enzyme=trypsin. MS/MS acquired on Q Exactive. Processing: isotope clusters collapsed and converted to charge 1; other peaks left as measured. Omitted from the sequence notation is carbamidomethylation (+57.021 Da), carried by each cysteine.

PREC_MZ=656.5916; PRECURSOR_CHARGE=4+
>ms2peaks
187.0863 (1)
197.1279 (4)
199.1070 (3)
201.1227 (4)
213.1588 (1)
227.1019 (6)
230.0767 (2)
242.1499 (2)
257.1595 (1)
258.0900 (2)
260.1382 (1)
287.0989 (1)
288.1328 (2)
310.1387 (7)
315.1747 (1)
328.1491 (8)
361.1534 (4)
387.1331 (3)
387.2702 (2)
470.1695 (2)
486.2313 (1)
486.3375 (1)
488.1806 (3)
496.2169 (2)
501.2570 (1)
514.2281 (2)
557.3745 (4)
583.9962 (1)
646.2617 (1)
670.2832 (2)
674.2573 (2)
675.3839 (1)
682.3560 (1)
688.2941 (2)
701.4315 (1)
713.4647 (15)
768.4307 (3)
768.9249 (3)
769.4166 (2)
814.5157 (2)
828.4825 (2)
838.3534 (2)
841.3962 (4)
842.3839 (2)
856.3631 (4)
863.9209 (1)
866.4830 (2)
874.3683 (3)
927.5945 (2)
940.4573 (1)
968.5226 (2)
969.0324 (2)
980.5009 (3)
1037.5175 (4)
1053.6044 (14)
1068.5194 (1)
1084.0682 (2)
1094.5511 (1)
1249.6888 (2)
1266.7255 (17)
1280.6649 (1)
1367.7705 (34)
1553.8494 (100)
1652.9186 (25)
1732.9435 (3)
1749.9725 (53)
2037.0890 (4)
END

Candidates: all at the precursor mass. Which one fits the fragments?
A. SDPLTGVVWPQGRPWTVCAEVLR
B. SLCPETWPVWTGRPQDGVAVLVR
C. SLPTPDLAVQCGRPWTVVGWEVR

Pick B, SLCPETWPVWTGRPQDGVAVLVR. Matched b and y fragment ions: 2 for A, 18 for B and 1 for C.

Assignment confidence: 0.99
Fragment ions:
mz,ion
387.2702,y3
486.3375,y4
557.3745,y5
713.4647,y7
828.4825,y8
1053.6044,y10
1266.7255,y12
1367.7705,y13
1553.8494,y14
1652.9186,y15
1749.9725,y16
583.9962,y16+++
968.5226,y17++
2037.0890,y18
201.1227,b2
361.1534,b3
688.2941,b6
874.3683,b7
257.1595,y2-NH3
1249.6888,y12-NH3
675.3839,y13-H2O++
768.4307,y14-H2O++
1732.9435,y16-NH3
866.4830,y16-H2O++
670.2832,b6-H2O
856.3631,b7-H2O
197.1279,int PV
199.1070,int PE-CO
213.1588,int VL
227.1019,int PE
258.0900,int CP
260.1382,int TW-CO
288.1328,int TW
310.1387,int PET-H2O
315.1747,int TGR
328.1491,int PET
387.1331,int CPE
488.1806,int CPET
501.2570,int WTGR
514.2281,int PETW
969.0324,y17++ isotope